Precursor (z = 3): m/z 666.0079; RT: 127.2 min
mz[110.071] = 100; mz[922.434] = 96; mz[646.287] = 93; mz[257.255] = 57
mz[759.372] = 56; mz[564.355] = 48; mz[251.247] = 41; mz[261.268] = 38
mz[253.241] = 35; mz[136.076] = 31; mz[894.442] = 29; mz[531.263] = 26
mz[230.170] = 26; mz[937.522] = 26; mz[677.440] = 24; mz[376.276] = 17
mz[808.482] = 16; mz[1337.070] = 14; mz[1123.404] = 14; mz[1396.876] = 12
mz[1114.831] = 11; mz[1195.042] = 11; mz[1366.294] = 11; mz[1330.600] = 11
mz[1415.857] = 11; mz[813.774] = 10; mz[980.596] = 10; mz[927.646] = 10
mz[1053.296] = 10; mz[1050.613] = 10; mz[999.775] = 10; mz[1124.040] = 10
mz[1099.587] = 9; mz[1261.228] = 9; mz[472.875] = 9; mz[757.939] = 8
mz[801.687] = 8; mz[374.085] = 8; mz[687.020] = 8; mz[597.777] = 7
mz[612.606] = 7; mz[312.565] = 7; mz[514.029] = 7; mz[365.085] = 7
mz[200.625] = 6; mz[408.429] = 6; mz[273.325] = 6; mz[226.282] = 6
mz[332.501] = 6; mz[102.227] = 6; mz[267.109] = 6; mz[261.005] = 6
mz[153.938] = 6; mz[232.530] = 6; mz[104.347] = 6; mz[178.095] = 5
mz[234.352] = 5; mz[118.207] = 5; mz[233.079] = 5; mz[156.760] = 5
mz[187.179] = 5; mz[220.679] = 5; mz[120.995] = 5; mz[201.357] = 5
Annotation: 376.276 = y1, 564.355 = y3, 677.440 = y4, 808.482 = y5, 937.522 = y6, 531.263 = b3, 646.287 = b4, 759.372 = b5, 922.434 = b6, 894.442 = a6, 267.109 = HE internal, 110.071 = imm H, 136.076 = imm Y, 230.170 = intact tag
Rank 1: [TMT6plex]-EGN[Deamidated]DLYHEMITSK[TMT6plex] (fairly confident)
Mods: a TMT 6/10/11-plex tag on the N-terminus, deamidation on N3 and a TMT 6/10/11-plex tag on K13
Chemical formula: C81[13C]8H140N18[15N]2O29S
Monoisotopic mass: 1995.0025 Da
Intensity explained: 52%
Bonds covered: 9 of 12
From protein: ATP synthase subunit beta (MGAL_10B034457, A0A8B6H7T7)
Organism: Mytilus galloprovincialis

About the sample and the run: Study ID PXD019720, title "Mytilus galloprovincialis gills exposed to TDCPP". The origin of the sample is Mytilus galloprovincialis. Sample details: run type: fraction series; material: gills; mixed conditions: control, solvent control (acetone) and TDCPP 10 µg/L at 7 and 28 days; extract: high pH reversed-phase peptide fraction; fraction: fraction 3. The proteins underwent trypsin digestion. Instrument used: LTQ Orbitrap Elite.